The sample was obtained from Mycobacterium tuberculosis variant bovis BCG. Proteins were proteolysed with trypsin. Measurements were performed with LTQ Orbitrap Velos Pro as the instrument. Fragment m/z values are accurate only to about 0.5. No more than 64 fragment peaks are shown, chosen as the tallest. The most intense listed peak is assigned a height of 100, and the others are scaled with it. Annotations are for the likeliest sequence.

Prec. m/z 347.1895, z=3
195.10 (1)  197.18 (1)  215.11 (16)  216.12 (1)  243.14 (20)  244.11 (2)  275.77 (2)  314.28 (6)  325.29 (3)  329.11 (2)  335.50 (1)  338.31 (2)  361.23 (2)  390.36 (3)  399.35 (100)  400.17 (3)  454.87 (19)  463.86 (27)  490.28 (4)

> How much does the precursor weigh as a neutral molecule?
Subtract 1.00728 from the m/z and multiply the result by 3: 1038.547 Da.

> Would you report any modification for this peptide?
Nope.

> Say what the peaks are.
490.28,y4
314.28,y5 2+ +H
399.35,y7 2+ +LG
463.86,y8 2+ +E
243.14,b2 +LE
390.36,y7-H2O 2+
454.87,y8-H2O 2+
215.11,a2

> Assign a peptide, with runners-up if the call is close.
LELGHESVR - 99%

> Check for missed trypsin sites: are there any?
No site was missed.